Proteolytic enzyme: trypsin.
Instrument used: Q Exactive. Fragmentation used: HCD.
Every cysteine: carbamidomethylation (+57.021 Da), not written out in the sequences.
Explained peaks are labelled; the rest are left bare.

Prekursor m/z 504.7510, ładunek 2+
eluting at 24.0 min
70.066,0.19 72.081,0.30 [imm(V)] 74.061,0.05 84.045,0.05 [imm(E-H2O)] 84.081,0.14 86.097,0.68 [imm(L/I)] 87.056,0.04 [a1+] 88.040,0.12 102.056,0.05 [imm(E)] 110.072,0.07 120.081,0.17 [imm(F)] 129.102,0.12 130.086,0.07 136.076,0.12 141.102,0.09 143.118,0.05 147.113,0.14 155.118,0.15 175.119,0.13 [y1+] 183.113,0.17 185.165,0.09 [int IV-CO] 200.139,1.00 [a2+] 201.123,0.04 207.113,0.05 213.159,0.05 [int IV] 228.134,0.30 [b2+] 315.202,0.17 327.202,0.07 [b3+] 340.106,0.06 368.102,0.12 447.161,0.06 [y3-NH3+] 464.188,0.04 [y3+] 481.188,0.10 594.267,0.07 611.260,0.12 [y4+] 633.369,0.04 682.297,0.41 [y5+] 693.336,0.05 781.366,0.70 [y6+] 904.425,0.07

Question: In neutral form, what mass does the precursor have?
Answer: First m/z − 1.00728, then × 2: 1007.487 Da.

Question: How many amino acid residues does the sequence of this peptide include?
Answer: Number of residues: 8.

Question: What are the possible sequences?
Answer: NIVAFCER, 98%

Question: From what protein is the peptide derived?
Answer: Glycosyl hydrolase family 25 (HMP0721_0693, E6MFB0, Pseudoramibacter alactolyticus), residues 702 to 709.

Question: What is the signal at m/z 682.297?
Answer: m/z 682.297 is due to y5+, that is, the last 5 residues (AFCER), charge 1+.